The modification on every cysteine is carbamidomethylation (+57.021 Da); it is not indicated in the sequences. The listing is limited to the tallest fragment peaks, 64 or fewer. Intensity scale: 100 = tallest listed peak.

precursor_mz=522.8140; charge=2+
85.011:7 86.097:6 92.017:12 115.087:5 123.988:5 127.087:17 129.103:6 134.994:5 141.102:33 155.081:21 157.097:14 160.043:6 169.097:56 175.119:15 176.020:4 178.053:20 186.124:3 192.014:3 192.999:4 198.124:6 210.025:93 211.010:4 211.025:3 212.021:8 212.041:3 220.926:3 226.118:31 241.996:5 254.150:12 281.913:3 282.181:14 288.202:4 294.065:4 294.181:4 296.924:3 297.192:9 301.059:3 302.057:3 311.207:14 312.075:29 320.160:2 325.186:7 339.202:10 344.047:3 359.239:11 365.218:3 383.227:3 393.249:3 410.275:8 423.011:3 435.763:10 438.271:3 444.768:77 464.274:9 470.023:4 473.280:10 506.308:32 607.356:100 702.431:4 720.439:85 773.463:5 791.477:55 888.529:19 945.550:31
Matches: {"VGPALTFALR": "high"}
Formula: C49H81N13O12
Theoretical neutral mass: 1043.6128 Da
Intensity explained: 72%
Bond coverage: 9 of 9
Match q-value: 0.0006
Annotated peaks:
* 86.097 = immonium L/I
* 127.087 = internal GP-CO
* 129.103 = a(2)
* 141.102 = internal PA-CO
* 155.081 = internal GP
* 157.097 = b(2)
* 169.097 = internal PA
* 175.119 = y(1)
* 226.118 = internal GPA
* 254.150 = b(3)
* 282.181 = internal PAL
* 288.202 = y(2)
* 297.192 = a(4)
* 320.160 = internal TFA
* 325.186 = b(4)
* 339.202 = internal GPAL
* 359.239 = y(3)
* 383.227 = internal PALT
* 410.275 = a(5)
* 435.763 = y(8)-H2O++
* 438.271 = b(5)
* 444.768 = y(8)++
* 464.274 = y(9)-H2O++
* 473.280 = y(9)++
* 506.308 = y(4)
* 607.356 = y(5)
* 702.431 = y(6)-H2O
* 720.439 = y(6)
* 773.463 = y(7)-H2O
* 791.477 = y(7)
* 888.529 = y(8)
* 945.550 = y(9)

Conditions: Sample origin: Escherichia coli. Pull-down proteins precipitated in methanol/ammonium acetate, reduced with DTT, alkylated with iodoacetamide, trypsin-digested; nanoLC C18 145-min gradient on Q Exactive Plus, positive mode, DDA top 10 HCD. Peptides were produced with trypsin as the protease.